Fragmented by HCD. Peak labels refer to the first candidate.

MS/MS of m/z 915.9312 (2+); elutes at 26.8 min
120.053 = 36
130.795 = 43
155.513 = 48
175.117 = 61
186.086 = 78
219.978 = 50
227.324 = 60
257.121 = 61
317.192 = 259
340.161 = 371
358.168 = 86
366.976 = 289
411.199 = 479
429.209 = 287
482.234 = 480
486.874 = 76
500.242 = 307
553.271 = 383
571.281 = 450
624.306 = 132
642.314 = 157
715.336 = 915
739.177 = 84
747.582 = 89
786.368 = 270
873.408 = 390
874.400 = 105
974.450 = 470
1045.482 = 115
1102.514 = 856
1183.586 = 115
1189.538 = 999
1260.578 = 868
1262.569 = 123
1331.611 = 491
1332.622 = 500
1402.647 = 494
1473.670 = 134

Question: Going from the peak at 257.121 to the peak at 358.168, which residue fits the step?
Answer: The gap is 101.047, which matches threonine (T), residue mass 101.048.

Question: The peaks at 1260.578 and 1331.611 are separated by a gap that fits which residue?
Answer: Peak-to-peak difference 71.033; matches alanine (A), residue mass 71.037.

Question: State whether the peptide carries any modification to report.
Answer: Nope.

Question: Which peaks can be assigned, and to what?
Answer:
1189.538,y13
715.336,y7
1260.578,y14
1102.514,y12
1332.622,y15 13C
1402.647,y16
1331.611,y15
482.234,b7-H2O
411.199,b6-H2O
974.450,y10
571.281,b8
873.408,y9
553.271,b8-H2O
340.161,b5-H2O
500.242,b7
429.209,b6
786.368,b11
317.192,y3
642.314,b9
1473.670,y17
624.306,b9-H2O
1045.482,b14
358.168,b5
186.086,b3
175.117,y1
257.121,b4

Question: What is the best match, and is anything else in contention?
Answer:
1. AGGATAAAASGATSAPEGDAAR 99%

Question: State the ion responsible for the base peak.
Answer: m/z 1189.538 corresponds to y13, i.e. the last 13 residues (SGATSAPEGDAAR), charge 1+.

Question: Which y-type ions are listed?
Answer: y1, y3, y7, y9, y10, y12, y13, y14, y15, y16 and y17.